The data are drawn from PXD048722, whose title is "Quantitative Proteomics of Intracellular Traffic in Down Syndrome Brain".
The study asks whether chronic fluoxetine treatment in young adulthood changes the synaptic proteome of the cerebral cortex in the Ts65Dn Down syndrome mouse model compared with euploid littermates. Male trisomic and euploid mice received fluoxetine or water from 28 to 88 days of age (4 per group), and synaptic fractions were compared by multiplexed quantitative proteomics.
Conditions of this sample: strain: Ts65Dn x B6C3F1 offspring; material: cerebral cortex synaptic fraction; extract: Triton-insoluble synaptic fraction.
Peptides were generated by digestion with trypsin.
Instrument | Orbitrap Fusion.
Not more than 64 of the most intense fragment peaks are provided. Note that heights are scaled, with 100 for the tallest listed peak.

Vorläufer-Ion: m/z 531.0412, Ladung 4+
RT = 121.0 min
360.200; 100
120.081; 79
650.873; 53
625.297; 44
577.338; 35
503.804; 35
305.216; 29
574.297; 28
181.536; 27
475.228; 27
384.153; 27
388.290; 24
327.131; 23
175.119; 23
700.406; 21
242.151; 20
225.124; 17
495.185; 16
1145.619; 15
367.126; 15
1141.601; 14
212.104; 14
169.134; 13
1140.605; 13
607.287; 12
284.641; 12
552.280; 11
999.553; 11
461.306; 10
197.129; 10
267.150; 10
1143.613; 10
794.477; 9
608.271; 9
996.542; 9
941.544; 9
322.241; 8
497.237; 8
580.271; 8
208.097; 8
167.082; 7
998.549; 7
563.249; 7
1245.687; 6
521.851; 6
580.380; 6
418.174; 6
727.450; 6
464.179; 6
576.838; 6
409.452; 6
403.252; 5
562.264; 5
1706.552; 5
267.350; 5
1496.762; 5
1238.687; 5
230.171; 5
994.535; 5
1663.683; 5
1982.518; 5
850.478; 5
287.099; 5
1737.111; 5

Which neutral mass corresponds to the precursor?
First m/z − 1.00728, then × 4: 2120.136 Da.

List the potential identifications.
IQPNDGPVFFK(+304.21)VDGQR (99%)

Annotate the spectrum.
y1 175.119
y3 360.200
y4 475.228
y5 574.297
y6^2 503.804
y7^2 577.338
y8^2 650.873
y9^2 700.406
b2 242.151
b6 625.297
b2-17 225.124
b6-18 607.287
b6-17 608.271
internal PV-28 169.134
internal PV 197.129
internal PN 212.104
internal NDG 287.099
internal PND 327.131
internal PNDG 384.153
internal PNDGPV 580.271
internal FK(+304.21) 580.380
internal FFK(+304.21) 727.450
internal FK(+304.21)VD 794.477
immonium F 120.081
cleaved tag 305.216

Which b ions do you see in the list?
b2 and b6.

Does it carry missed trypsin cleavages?
1, C-terminal to K11.

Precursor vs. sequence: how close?
A theoretical m/z of 531.0408 puts the error at +0.8 ppm.

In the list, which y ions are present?
y1, y3, y4, y5, y6, y7, y8 and y9.